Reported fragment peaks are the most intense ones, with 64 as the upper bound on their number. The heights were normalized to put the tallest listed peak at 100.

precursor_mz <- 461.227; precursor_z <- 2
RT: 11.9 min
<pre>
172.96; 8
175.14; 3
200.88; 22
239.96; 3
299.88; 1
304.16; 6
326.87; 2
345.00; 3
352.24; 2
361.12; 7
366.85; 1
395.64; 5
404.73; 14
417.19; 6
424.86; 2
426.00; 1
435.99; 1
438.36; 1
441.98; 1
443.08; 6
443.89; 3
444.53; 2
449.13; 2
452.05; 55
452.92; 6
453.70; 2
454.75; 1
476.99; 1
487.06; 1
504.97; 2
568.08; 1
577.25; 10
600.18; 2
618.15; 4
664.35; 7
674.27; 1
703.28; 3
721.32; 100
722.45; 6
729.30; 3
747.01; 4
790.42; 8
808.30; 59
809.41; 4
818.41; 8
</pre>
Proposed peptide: ISGSC(+57.02)IER, confident
Theoretical neutral mass: 920.4386 Da
Explained intensity: 85%
Bond coverage: 7 of 7
From protein: Ribose-phosphate pyrophosphokinase (prs, B2UL20)
Location: 259-266
Identified fragments: 172.96: a2; 175.14: y1; 200.88: b2; 239.96: b3-H2O; 304.16: y2; 345.00: b4; 361.12: y6^2+; 404.73: y7^2+; 417.19: y3; 452.05: precursor-H2O^2+; 577.25: y4; 618.15: b6; 664.35: y5; 703.28: y6-H2O; 721.32: y6; 722.45: y6 isotope; 729.30: b7-H2O; 790.42: y7-H2O; 808.30: y7; 809.41: y7 isotope

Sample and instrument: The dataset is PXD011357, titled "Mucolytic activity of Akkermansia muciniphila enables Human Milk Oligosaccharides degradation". organism=Akkermansia muciniphila ATCC BAA-835. The sample: strain: Muc T (ATCC BAA-835); material: cells; genotype: wild type; medium: basal medium with 0.5% purified mucin; time: 15 h. Proteins were proteolysed with trypsin. The instrument was LTQ Orbitrap, and the fragmentation method was CID. Expect fragment mass errors of up to 0.5 m/z.